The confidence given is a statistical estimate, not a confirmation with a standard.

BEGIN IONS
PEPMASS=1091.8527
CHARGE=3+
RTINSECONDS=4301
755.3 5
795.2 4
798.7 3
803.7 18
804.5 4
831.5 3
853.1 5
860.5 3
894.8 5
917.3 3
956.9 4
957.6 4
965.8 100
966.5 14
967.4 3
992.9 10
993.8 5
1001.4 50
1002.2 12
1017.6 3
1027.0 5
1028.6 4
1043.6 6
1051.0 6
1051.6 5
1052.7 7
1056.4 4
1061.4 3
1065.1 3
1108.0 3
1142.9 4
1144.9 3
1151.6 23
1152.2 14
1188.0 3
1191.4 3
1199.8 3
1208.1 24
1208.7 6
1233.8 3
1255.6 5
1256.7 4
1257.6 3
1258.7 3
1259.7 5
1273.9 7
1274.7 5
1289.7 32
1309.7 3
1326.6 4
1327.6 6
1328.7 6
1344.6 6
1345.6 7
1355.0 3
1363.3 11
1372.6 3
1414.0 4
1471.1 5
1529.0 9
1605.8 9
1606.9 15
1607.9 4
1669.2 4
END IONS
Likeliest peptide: AM(ox)DDTFYLSNVAPQVPHLNQNAWNNLER
Assignment confidence: secure
Lower-ranked matches: none found
PTMs: oxidation on M2
Monoisotopic mass: 3272.5309 Da
Precursor error: +1.6 ppm
Matched intensity: 47%
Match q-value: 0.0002
Protein's organism: Mus musculus
Observed mass: 3272.536 Da
Peak assignments:
y6	831.5
y13	1605.8
y13^2+	803.7
y14^2+ +V	853.1
y16^2+ +PQ	965.8
y17^2+ +A	1001.4
y20^2+ +SNV	1151.6
y21^2+ +L	1208.1
b12	1344.6
b11-H2O	1255.6
b12-H2O	1326.6
b11-H2O M+1	1256.7
b12 M+1	1345.6

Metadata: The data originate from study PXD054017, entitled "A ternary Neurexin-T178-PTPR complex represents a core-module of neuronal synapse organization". Species listed for the study: Mus musculus and Rattus norvegicus. Sample conditions: material: brain membrane fraction; treatment: affinity purification with anti-NRX1-3; method: Orbitrap Elite, CID top10. The protease used was trypsin. How were the ions fragmented? By CID. Fragment tolerance: 0.5 m/z.